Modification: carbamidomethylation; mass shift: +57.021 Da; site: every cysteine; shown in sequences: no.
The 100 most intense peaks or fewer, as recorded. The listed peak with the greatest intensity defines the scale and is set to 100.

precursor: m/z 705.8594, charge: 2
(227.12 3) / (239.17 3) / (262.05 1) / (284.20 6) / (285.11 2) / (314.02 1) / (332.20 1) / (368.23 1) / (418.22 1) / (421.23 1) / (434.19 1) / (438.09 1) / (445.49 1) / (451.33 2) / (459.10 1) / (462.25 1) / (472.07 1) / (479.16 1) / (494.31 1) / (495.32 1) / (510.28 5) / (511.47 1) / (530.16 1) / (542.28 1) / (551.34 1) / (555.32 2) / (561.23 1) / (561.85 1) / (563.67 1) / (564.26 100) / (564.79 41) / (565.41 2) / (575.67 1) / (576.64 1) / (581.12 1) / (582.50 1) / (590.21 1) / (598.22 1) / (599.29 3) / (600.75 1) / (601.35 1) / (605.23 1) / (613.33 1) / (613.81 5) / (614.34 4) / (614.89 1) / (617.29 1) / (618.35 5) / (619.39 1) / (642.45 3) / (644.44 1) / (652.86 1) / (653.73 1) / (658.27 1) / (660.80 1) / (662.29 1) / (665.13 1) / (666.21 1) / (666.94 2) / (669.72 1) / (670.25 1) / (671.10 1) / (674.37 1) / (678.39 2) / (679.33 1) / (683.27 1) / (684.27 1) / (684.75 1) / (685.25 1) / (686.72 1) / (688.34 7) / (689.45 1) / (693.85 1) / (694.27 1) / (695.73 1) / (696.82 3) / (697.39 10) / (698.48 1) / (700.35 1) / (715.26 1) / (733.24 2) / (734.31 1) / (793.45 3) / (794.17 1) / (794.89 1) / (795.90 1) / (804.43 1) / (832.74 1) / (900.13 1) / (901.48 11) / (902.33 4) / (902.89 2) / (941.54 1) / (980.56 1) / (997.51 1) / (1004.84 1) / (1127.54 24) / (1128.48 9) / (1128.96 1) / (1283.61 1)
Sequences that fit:
1. ALVPEPADPSATSR | 0.90
Mods: none; Formula: C60H99N17O22; Mass error: -7.7 ppm; Share of listed intensity explained: 57%; Bonds covered: 4 of 13; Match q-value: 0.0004; From protein: Uncharacterized protein (AB1Y20_020137, A0AB34JU92); Order not shown by the fragments: A1-L2, P4-E5, P6-D8, P9-R14
Explained peaks: b3 284.20, y9(2+) 451.33, b5 510.28, b5 iso1 511.47, y11(2+) 564.26, y12(2+) 613.81, y6 618.35, y6 iso1 619.39, precursor-H2O(2+) 696.82, b8 793.45, y9 901.48, y9 iso1 902.33, y11 1127.54, y11 iso1 1128.48

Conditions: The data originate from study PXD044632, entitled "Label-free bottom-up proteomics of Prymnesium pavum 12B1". Sample: Prymnesium parvum. Cleavage enzyme: trypsin. Acquisition: CID on Orbitrap Fusion. Fragment m/z values are accurate only to about 0.5.